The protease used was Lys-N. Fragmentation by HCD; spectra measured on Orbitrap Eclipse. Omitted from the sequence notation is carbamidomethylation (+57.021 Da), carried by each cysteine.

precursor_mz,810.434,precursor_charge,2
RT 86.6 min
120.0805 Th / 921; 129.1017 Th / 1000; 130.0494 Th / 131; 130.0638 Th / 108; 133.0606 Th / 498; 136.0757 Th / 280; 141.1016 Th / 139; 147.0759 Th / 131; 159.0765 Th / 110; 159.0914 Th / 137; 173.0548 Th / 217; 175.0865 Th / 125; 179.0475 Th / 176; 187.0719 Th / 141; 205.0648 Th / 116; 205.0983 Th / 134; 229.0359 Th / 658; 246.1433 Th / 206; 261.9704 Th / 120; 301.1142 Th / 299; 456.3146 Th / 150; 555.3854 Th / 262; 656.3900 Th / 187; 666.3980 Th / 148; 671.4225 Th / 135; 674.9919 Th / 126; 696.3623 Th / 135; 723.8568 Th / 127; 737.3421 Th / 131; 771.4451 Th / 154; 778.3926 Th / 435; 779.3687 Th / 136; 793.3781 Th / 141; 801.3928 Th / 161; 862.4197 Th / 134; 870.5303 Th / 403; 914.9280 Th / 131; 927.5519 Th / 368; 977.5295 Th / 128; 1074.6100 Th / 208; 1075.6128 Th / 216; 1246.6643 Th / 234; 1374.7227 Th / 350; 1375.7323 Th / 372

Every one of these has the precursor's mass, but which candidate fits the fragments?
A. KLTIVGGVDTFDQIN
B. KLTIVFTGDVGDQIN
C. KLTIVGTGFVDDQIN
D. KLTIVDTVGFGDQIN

D; KLTIVDTVGFGDQIN. Number of matched b and y ions: 7 for A, 7 for B, 6 for C and 9 for D.

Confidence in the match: confident
Fragment annotation:
imm(F) 120.0805
y_1 133.0606
y_2 246.1433
int. GDQ 301.1142
b_4 456.3146
b_5 555.3854
b_8 870.5303
b_9 927.5519
b_10 1074.6100
b_10+i 1075.6128
b_12 1246.6643
b_13 1374.7227
b_13+i 1375.7323